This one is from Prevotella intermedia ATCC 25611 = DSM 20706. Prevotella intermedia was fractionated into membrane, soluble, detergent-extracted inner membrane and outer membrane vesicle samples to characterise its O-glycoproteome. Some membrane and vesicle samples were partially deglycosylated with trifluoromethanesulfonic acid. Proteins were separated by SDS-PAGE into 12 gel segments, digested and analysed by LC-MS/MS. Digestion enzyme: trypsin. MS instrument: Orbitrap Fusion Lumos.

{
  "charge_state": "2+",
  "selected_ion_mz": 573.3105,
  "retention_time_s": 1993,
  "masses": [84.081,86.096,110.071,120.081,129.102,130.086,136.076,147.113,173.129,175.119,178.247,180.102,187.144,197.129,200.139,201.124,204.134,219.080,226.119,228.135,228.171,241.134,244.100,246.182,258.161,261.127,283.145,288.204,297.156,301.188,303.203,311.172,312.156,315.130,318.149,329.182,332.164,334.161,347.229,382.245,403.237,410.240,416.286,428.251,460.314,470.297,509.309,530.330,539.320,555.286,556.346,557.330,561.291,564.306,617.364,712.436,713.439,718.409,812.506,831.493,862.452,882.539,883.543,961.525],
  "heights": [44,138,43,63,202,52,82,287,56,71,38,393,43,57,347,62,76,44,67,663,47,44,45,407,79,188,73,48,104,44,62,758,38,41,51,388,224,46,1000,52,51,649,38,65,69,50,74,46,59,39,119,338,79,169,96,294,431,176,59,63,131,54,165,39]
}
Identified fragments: 718.409 -> y(6) | 564.306 -> prec-H2O^2+ | 86.096 -> L/I immonium | 617.364 -> y(5) | 175.119 -> y(1) | 831.493 -> y(7) | 288.204 -> y(2) | 530.330 -> y(4) | 315.130 -> b(3)
Peptide candidates:
  QGEITSLEIR	45%
  QGEITSLELR	45%
I/L variants: identical fragment masses.
Observed mass: 1144.606 Da